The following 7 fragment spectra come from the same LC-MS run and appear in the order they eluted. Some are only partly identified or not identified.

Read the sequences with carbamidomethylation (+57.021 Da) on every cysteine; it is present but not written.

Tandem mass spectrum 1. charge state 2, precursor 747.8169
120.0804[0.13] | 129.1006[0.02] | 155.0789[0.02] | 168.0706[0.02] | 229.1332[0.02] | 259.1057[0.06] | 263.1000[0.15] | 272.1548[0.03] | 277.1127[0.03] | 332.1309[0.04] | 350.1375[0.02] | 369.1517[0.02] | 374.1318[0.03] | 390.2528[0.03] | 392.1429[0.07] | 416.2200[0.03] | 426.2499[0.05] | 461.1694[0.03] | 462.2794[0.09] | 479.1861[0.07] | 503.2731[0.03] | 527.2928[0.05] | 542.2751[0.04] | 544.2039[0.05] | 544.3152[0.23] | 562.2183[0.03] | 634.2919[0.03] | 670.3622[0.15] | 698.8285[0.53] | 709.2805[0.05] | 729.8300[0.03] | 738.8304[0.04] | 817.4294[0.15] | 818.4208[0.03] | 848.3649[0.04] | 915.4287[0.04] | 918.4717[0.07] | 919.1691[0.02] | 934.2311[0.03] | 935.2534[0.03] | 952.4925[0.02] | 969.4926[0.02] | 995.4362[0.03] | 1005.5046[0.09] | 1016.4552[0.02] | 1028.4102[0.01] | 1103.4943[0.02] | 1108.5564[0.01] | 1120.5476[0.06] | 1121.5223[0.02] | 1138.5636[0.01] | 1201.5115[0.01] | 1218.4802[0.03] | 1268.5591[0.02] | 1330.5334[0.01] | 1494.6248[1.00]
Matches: {"[Acetyl]-SFDSTFGS[Phospho]PGSRK": "firm"}
Modifications: acetylation on the N-terminus and phosphorylation on S8; Theoretical neutral mass: 1493.6188 Da; Precursor mass error: +0.3 ppm
Explained peaks:
120.0804[0.13] = imm(F) | 129.1006[0.02] = none | 155.0789[0.02] = none | 168.0706[0.02] = none | 229.1332[0.02] = none | 259.1057[0.06] = b2-18 | 263.1000[0.15] = none | 272.1548[0.03] = none | 277.1127[0.03] = none | 332.1309[0.04] = none | 350.1375[0.02] = int. FDS | 369.1517[0.02] = none | 374.1318[0.03] = b3-18 | 390.2528[0.03] = y3 | 392.1429[0.07] = b3 | 416.2200[0.03] = none | 426.2499[0.05] = none | 461.1694[0.03] = b4-18 | 462.2794[0.09] = none | 479.1861[0.07] = b4 | 503.2731[0.03] = none | 527.2928[0.05] = y5-17 | 542.2751[0.04] = none | 544.2039[0.05] = none | 544.3152[0.23] = y5 | 562.2183[0.03] = b5-18 | 634.2919[0.03] = none | 670.3622[0.15] = y7-98 | 698.8285[0.53] = prec-98(2+) | 709.2805[0.05] = b6-18 | 729.8300[0.03] = none | 738.8304[0.04] = none | 817.4294[0.15] = y8-98 | 818.4208[0.03] = none | 848.3649[0.04] = none | 915.4287[0.04] = none | 918.4717[0.07] = y9-98 | 919.1691[0.02] = none | 934.2311[0.03] = none | 935.2534[0.03] = none | 952.4925[0.02] = none | 969.4926[0.02] = none | 995.4362[0.03] = none | 1005.5046[0.09] = y10-98 | 1016.4552[0.02] = y9 | 1028.4102[0.01] = none | 1103.4943[0.02] = y10 | 1108.5564[0.01] = none | 1120.5476[0.06] = y11-98 | 1121.5223[0.02] = none | 1138.5636[0.01] = none | 1201.5115[0.01] = y11-17 | 1218.4802[0.03] = none | 1268.5591[0.02] = none | 1330.5334[0.01] = b12-18 | 1494.6248[1.00] = prec

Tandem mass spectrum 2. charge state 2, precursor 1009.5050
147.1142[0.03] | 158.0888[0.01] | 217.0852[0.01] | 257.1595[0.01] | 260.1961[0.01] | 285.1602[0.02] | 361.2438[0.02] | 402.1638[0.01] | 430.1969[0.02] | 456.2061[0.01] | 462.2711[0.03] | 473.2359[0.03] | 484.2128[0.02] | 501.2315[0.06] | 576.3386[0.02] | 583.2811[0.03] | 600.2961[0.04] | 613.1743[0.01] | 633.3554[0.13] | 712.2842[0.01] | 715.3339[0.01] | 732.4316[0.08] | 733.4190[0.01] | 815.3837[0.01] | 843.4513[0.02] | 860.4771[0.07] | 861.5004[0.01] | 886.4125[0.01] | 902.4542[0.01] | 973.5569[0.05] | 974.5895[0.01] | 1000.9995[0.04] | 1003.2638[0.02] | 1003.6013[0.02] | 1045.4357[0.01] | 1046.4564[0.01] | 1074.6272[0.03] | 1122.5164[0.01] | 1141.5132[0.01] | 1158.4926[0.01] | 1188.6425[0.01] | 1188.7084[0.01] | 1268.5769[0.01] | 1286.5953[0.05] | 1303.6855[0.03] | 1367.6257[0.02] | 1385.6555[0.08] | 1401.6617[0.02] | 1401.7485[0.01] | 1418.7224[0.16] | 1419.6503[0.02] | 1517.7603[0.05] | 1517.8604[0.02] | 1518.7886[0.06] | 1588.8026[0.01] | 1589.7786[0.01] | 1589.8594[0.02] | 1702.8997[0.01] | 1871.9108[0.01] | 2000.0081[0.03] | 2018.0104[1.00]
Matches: {"SEVNAVDDNTLQVGSQTIK": "firm"}
Modifications: none; Theoretical neutral mass: 2016.9964 Da; Precursor mass error: -0.5 ppm
Explained peaks:
147.1142[0.03] = y1 | 158.0888[0.01] = none | 217.0852[0.01] = b2 | 257.1595[0.01] = none | 260.1961[0.01] = y2 | 285.1602[0.02] = none | 361.2438[0.02] = y3 | 402.1638[0.01] = none | 430.1969[0.02] = b4 | 456.2061[0.01] = none | 462.2711[0.03] = none | 473.2359[0.03] = a5 | 484.2128[0.02] = b5-17 | 501.2315[0.06] = b5 | 576.3386[0.02] = y5 | 583.2811[0.03] = b6-17 | 600.2961[0.04] = b6 | 613.1743[0.01] = none | 633.3554[0.13] = y6 | 712.2842[0.01] = none | 715.3339[0.01] = b7 | 732.4316[0.08] = y7 | 733.4190[0.01] = none | 815.3837[0.01] = none | 843.4513[0.02] = y8-17 | 860.4771[0.07] = y8 | 861.5004[0.01] = none | 886.4125[0.01] = none | 902.4542[0.01] = none | 973.5569[0.05] = y9 | 974.5895[0.01] = none | 1000.9995[0.04] = prec-17(2+) | 1003.2638[0.02] = none | 1003.6013[0.02] = none | 1045.4357[0.01] = b10 | 1046.4564[0.01] = none | 1074.6272[0.03] = y10 | 1122.5164[0.01] = none | 1141.5132[0.01] = b11-17 | 1158.4926[0.01] = none | 1188.6425[0.01] = y11 | 1188.7084[0.01] = none | 1268.5769[0.01] = b12-18 | 1286.5953[0.05] = b12 | 1303.6855[0.03] = y12 | 1367.6257[0.02] = b13-18 | 1385.6555[0.08] = b13 | 1401.6617[0.02] = y13-17 | 1401.7485[0.01] = none | 1418.7224[0.16] = y13 | 1419.6503[0.02] = none | 1517.7603[0.05] = y14 | 1517.8604[0.02] = none | 1518.7886[0.06] = none | 1588.8026[0.01] = y15 | 1589.7786[0.01] = none | 1589.8594[0.02] = none | 1702.8997[0.01] = none | 1871.9108[0.01] = b18 | 2000.0081[0.03] = none | 2018.0104[1.00] = prec

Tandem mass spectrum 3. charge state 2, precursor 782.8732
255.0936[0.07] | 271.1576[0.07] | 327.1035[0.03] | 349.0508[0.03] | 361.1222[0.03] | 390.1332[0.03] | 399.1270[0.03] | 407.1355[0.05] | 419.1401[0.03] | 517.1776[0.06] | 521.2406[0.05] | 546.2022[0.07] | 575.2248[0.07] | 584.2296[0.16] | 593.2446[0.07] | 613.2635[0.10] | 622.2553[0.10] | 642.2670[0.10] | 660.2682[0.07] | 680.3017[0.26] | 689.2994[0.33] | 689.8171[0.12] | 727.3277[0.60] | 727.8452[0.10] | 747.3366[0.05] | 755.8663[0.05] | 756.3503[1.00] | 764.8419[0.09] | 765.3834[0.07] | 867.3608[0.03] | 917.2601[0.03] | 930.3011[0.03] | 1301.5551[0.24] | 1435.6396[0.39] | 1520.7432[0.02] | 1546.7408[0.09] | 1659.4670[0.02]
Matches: unidentified

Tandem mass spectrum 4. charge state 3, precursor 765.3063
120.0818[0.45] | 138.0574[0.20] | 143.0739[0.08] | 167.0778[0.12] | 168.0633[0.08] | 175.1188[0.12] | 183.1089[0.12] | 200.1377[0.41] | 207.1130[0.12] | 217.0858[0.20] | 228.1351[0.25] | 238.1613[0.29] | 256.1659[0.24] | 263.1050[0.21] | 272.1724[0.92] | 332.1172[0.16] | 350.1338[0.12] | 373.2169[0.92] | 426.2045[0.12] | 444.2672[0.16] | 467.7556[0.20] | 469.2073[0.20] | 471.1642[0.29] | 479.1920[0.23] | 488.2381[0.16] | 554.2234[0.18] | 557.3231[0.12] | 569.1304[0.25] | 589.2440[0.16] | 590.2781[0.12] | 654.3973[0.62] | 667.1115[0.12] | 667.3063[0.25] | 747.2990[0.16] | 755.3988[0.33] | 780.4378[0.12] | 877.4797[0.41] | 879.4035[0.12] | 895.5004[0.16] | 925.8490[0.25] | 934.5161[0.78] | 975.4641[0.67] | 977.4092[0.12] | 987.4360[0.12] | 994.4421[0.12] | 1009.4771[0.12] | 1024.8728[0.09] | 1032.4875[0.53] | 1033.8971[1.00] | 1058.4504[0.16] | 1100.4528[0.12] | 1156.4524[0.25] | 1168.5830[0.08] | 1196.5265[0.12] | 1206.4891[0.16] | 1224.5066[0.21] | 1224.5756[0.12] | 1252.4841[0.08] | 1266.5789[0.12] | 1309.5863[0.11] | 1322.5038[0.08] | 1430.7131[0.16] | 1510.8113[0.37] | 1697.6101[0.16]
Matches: {"NLSEFSM[Oxidation]FTEDGGEGHST[Phospho]PR": "tentative", "NLSEFSM[Oxidation]FTEDGGEGHS[Phospho]TPR": "speculative"}
The fragments leave the site open.
Explained peaks for the first candidate:
120.0818[0.45] = imm(F) | 138.0574[0.20] = none | 143.0739[0.08] = none | 167.0778[0.12] = none | 168.0633[0.08] = none | 175.1188[0.12] = y1 | 183.1089[0.12] = none | 200.1377[0.41] = a2 | 207.1130[0.12] = none | 217.0858[0.20] = none | 228.1351[0.25] = b2 | 238.1613[0.29] = none | 256.1659[0.24] = none | 263.1050[0.21] = none | 272.1724[0.92] = y2 | 332.1172[0.16] = none | 350.1338[0.12] = none | 373.2169[0.92] = none | 426.2045[0.12] = none | 444.2672[0.16] = none | 467.7556[0.20] = none | 469.2073[0.20] = none | 471.1642[0.29] = none | 479.1920[0.23] = none | 488.2381[0.16] = none | 554.2234[0.18] = none | 557.3231[0.12] = none | 569.1304[0.25] = none | 589.2440[0.16] = none | 590.2781[0.12] = none | 654.3973[0.62] = none | 667.1115[0.12] = none | 667.3063[0.25] = none | 747.2990[0.16] = none | 755.3988[0.33] = none | 780.4378[0.12] = none | 877.4797[0.41] = none | 879.4035[0.12] = y9-98 | 895.5004[0.16] = none | 925.8490[0.25] = none | 934.5161[0.78] = none | 975.4641[0.67] = none | 977.4092[0.12] = none | 987.4360[0.12] = none | 994.4421[0.12] = y10-98 | 1009.4771[0.12] = none | 1024.8728[0.09] = none | 1032.4875[0.53] = none | 1033.8971[1.00] = y18(2+) | 1058.4504[0.16] = none | 1100.4528[0.12] = none | 1156.4524[0.25] = none | 1168.5830[0.08] = none | 1196.5265[0.12] = none | 1206.4891[0.16] = none | 1224.5066[0.21] = none | 1224.5756[0.12] = none | 1252.4841[0.08] = none | 1266.5789[0.12] = none | 1309.5863[0.11] = none | 1322.5038[0.08] = y12 | 1430.7131[0.16] = none | 1510.8113[0.37] = none | 1697.6101[0.16] = none

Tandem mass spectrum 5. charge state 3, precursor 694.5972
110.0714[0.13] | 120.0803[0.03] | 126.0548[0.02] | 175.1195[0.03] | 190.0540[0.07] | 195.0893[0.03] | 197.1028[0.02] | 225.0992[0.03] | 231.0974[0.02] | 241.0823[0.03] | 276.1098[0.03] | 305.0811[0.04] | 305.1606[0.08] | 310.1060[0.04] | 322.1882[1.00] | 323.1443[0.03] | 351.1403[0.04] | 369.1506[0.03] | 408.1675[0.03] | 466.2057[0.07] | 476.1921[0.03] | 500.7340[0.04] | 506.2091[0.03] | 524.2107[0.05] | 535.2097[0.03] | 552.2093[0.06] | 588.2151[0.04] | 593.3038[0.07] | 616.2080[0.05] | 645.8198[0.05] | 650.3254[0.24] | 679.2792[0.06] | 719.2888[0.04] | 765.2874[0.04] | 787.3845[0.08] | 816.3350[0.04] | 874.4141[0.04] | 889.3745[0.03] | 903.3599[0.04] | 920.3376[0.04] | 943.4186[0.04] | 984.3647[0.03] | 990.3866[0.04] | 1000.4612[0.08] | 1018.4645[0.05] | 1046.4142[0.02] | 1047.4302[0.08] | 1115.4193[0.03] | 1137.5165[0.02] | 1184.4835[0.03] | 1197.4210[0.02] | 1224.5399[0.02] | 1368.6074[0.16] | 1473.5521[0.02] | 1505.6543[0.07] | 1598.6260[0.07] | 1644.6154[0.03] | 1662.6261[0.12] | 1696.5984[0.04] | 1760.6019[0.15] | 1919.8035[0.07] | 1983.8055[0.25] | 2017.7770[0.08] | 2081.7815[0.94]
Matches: {"[Acetyl]-M[Oxidation]DSSHGSSHGS[Phospho]SHGGVDFR": "good"}
Modifications: acetylation on the N-terminus, oxidation on M1 and phosphorylation on S11; Theoretical neutral mass: 2080.7694 Da; Precursor mass error: +0.2 ppm
Explained peaks:
110.0714[0.13] = imm(H) | 120.0803[0.03] = imm(F) | 126.0548[0.02] = none | 175.1195[0.03] = y1 | 190.0540[0.07] = b1 | 195.0893[0.03] = int. HG | 197.1028[0.02] = int. SH-28 | 225.0992[0.03] = int. SH | 231.0974[0.02] = none | 241.0823[0.03] = b2-64 | 276.1098[0.03] = none | 305.0811[0.04] = b2 | 305.1606[0.08] = y2-17 | 310.1060[0.04] = none | 322.1882[1.00] = y2 | 323.1443[0.03] = none | 351.1403[0.04] = none | 369.1506[0.03] = int. SSHG | 408.1675[0.03] = none | 466.2057[0.07] = none | 476.1921[0.03] = none | 500.7340[0.04] = y10-98(2+) | 506.2091[0.03] = none | 524.2107[0.05] = none | 535.2097[0.03] = none | 552.2093[0.06] = b5-64 | 588.2151[0.04] = none | 593.3038[0.07] = y5 | 616.2080[0.05] = b5 | 645.8198[0.05] = none | 650.3254[0.24] = y6 | 679.2792[0.06] = none | 719.2888[0.04] = none | 765.2874[0.04] = none | 787.3845[0.08] = y7 | 816.3350[0.04] = none | 874.4141[0.04] = y8 | 889.3745[0.03] = none | 903.3599[0.04] = none | 920.3376[0.04] = none | 943.4186[0.04] = none | 984.3647[0.03] = b9 | 990.3866[0.04] = none | 1000.4612[0.08] = y10-98 | 1018.4645[0.05] = none | 1046.4142[0.02] = none | 1047.4302[0.08] = none | 1115.4193[0.03] = none | 1137.5165[0.02] = y11-98 | 1184.4835[0.03] = none | 1197.4210[0.02] = b12-98 | 1224.5399[0.02] = y12-98 | 1368.6074[0.16] = y14-98 | 1473.5521[0.02] = none | 1505.6543[0.07] = y15-98 | 1598.6260[0.07] = none | 1644.6154[0.03] = none | 1662.6261[0.12] = b17-98 | 1696.5984[0.04] = b17-64 | 1760.6019[0.15] = b17 | 1919.8035[0.07] = none | 1983.8055[0.25] = none | 2017.7770[0.08] = none | 2081.7815[0.94] = prec

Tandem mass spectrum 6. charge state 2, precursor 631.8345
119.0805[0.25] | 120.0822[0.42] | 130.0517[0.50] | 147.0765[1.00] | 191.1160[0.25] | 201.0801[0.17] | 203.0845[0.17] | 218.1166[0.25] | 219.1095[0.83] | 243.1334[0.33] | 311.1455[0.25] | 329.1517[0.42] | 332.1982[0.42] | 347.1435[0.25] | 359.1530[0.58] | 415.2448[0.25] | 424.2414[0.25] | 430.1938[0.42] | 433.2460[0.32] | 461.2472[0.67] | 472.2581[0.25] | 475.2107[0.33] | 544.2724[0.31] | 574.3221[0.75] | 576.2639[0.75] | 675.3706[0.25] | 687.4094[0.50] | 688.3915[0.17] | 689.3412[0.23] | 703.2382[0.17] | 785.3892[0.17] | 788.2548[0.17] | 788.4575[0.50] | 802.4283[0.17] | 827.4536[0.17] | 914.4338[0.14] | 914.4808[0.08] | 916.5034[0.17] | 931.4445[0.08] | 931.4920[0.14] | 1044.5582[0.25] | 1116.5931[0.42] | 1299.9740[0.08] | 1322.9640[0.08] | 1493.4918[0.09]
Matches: {"AFIELLTQEAQ": "firm"}
Modifications: none; Theoretical neutral mass: 1261.6554 Da; Precursor mass error: -0.8 ppm
Explained peaks:
119.0805[0.25] = none | 120.0822[0.42] = imm(F) | 130.0517[0.50] = y1-17 | 147.0765[1.00] = y1 | 191.1160[0.25] = a2 | 201.0801[0.17] = none | 203.0845[0.17] = none | 218.1166[0.25] = y2 | 219.1095[0.83] = b2 | 243.1334[0.33] = int. IE | 311.1455[0.25] = none | 329.1517[0.42] = y3-18 | 332.1982[0.42] = b3 | 347.1435[0.25] = none | 359.1530[0.58] = none | 415.2448[0.25] = none | 424.2414[0.25] = none | 430.1938[0.42] = int. TQEA | 433.2460[0.32] = a4 | 461.2472[0.67] = b4 | 472.2581[0.25] = none | 475.2107[0.33] = y4 | 544.2724[0.31] = none | 574.3221[0.75] = b5 | 576.2639[0.75] = y5 | 675.3706[0.25] = none | 687.4094[0.50] = b6 | 688.3915[0.17] = none | 689.3412[0.23] = y6 | 703.2382[0.17] = none | 785.3892[0.17] = y7-17 | 788.2548[0.17] = none | 788.4575[0.50] = b7 | 802.4283[0.17] = y7 | 827.4536[0.17] = none | 914.4338[0.14] = y8-17 | 914.4808[0.08] = none | 916.5034[0.17] = b8 | 931.4445[0.08] = none | 931.4920[0.14] = none | 1044.5582[0.25] = y9 | 1116.5931[0.42] = b10 | 1299.9740[0.08] = none | 1322.9640[0.08] = none | 1493.4918[0.09] = none

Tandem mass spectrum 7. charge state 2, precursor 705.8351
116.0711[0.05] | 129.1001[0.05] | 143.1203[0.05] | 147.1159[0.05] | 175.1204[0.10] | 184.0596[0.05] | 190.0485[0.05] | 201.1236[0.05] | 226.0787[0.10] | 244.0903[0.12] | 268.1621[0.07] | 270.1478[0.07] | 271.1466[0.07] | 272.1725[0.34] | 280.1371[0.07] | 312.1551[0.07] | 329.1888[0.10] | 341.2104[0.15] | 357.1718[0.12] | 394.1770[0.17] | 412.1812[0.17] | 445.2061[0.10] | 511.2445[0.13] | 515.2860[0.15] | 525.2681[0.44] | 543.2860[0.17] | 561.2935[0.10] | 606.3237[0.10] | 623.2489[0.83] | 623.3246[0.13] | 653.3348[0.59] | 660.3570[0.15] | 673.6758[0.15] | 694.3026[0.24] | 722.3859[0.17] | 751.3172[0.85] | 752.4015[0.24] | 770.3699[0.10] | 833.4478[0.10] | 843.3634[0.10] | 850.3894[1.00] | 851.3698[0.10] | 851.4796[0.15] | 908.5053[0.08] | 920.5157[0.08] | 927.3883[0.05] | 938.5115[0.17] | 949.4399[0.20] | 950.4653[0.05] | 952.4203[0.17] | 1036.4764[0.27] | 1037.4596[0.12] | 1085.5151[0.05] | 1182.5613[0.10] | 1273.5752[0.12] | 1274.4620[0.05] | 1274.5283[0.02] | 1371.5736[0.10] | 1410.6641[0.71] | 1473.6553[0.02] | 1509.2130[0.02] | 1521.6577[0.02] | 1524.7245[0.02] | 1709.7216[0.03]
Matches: {"SSSLSVVGAPSS[Phospho]PR": "good", "SSSLSVVGAPS[Phospho]SPR": "speculative"}
The fragments leave the site open.
Modifications: phosphorylation on S12; Theoretical neutral mass: 1409.6552 Da; Precursor mass error: +0.3 ppm
Explained peaks for the first candidate:
116.0711[0.05] = none | 129.1001[0.05] = none | 143.1203[0.05] = none | 147.1159[0.05] = none | 175.1204[0.10] = y1 | 184.0596[0.05] = none | 190.0485[0.05] = none | 201.1236[0.05] = int. SL | 226.0787[0.10] = none | 244.0903[0.12] = b3-18 | 268.1621[0.07] = none | 270.1478[0.07] = none | 271.1466[0.07] = none | 272.1725[0.34] = y2 | 280.1371[0.07] = none | 312.1551[0.07] = none | 329.1888[0.10] = none | 341.2104[0.15] = none | 357.1718[0.12] = b4-18 | 394.1770[0.17] = none | 412.1812[0.17] = none | 445.2061[0.10] = none | 511.2445[0.13] = none | 515.2860[0.15] = none | 525.2681[0.44] = y5-98 | 543.2860[0.17] = b6-18 | 561.2935[0.10] = b6 | 606.3237[0.10] = none | 623.2489[0.83] = y5 | 623.3246[0.13] = none | 653.3348[0.59] = y7-98 | 660.3570[0.15] = b7 | 673.6758[0.15] = none | 694.3026[0.24] = y6 | 722.3859[0.17] = none | 751.3172[0.85] = y7 | 752.4015[0.24] = y8-98 | 770.3699[0.10] = none | 833.4478[0.10] = none | 843.3634[0.10] = none | 850.3894[1.00] = y8 | 851.3698[0.10] = none | 851.4796[0.15] = y9-98 | 908.5053[0.08] = none | 920.5157[0.08] = none | 927.3883[0.05] = none | 938.5115[0.17] = y10-98 | 949.4399[0.20] = y9 | 950.4653[0.05] = none | 952.4203[0.17] = none | 1036.4764[0.27] = y10 | 1037.4596[0.12] = none | 1085.5151[0.05] = none | 1182.5613[0.10] = none | 1273.5752[0.12] = none | 1274.4620[0.05] = none | 1274.5283[0.02] = none | 1371.5736[0.10] = none | 1410.6641[0.71] = prec | 1473.6553[0.02] = none | 1509.2130[0.02] = none | 1521.6577[0.02] = none | 1524.7245[0.02] = none | 1709.7216[0.03] = none

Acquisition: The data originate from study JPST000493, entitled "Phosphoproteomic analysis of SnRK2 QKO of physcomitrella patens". Sample conditions: organism: Physcomitrella patens. The proteins were cleaved with trypsin. Data were collected on TripleTOF 5600.